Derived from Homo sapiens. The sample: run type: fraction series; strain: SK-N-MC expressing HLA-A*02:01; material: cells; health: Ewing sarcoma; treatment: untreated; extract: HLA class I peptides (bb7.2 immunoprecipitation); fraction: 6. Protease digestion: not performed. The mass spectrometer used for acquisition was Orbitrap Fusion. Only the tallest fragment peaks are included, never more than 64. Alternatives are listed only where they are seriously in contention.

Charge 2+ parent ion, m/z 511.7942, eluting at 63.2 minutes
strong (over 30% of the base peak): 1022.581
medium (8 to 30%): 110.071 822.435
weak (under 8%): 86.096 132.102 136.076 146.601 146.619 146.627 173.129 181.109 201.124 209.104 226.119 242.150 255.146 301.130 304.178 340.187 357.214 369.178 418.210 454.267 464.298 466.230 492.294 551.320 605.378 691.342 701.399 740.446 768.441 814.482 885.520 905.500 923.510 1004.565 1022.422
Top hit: HALGLLYHV
Probability: 0.99
Precursor mass error: +2.9 ppm; Bonds covered: 7 of 8; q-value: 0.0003; Protein match: Coatomer subunit gamma-1 (COPG1, Q9Y678); Position in protein: 195-203; Taxon: Homo sapiens; Measured neutral mass: 1021.574 Da
Annotated peaks: 86.096 [immonium L/I]; 110.071 [immonium H]; 136.076 [immonium Y]; 181.109 [a2]; 209.104 [b2]; 242.150 [int ALG]; 255.146 [y2]; 304.178 [b3-H2O]; 418.210 [y3]; 464.298 [a5]; 492.294 [b5]; 605.378 [b6]; 701.399 [y6]; 740.446 [a7]; 768.441 [b7]; 814.482 [y7]; 885.520 [y8]; 905.500 [b8]; 1022.581 [parent]